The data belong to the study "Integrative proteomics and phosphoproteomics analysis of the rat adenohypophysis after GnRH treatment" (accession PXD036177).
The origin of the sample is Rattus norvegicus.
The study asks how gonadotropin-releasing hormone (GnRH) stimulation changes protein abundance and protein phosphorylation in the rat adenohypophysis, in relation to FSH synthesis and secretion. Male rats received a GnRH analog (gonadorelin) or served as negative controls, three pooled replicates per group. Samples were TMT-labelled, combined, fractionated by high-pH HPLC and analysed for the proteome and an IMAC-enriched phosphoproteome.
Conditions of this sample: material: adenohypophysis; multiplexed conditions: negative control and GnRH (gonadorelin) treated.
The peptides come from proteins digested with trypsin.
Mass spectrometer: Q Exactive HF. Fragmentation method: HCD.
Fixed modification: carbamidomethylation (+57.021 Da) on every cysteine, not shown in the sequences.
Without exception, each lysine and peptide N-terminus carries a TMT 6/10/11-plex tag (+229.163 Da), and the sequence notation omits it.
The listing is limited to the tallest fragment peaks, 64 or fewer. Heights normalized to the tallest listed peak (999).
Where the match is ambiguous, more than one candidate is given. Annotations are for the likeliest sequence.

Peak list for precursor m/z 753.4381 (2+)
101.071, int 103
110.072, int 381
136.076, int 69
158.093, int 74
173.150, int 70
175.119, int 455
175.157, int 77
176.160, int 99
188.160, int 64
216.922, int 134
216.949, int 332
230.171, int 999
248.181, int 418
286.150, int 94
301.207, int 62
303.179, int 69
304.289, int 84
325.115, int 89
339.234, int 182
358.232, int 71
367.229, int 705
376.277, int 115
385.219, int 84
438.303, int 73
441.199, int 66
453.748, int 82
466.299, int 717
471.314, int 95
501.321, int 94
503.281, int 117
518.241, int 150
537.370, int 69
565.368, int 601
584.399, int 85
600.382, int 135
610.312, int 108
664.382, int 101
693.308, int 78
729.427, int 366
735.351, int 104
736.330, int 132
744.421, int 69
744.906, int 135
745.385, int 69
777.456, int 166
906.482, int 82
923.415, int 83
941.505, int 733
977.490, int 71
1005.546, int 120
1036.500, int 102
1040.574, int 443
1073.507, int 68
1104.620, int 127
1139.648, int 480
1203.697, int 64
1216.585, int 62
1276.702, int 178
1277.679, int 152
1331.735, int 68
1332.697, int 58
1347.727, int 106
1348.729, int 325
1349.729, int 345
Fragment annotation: y1 +R at 175.12, y2 +Q at 303.18, y4 +VV at 501.32, y5 +V at 600.38, y6 +E at 729.43, y8 +PN(+0.98) at 941.51, y9 +V at 1040.57, y10 +V at 1139.65, b1 +H at 367.23, b2 +V at 466.30, b3 +V at 565.37, b5 +PN(+0.98) at 777.46, b6 +E at 906.48, b6++ at 453.75, b7 +V at 1005.55, b7++ at 503.28, b8 +V at 1104.62, b9 +V at 1203.70, b10 +Q at 1331.74, y1-NH3 at 158.09, y2-NH3 at 286.15, y3-NH3 at 385.22, a1 at 339.23, a2 at 438.30, a3 at 537.37, parent-H2O++ at 744.42, internal VPN(+0.98)E at 441.20, imm Q at 101.07, imm H at 110.07, tag ion at 230.17
Proposed sequence: HVVPN(+0.98)EVVVQR - near certain
Molecular formula: C64[13C]4H113N18[15N]O19 | Theoretical neutral mass: 1504.8565 Da | Error: +3.4 ppm | Explained intensity: 65% | Bonds covered: 9 of 10 | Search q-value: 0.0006 | Measured neutral mass: 1504.862 Da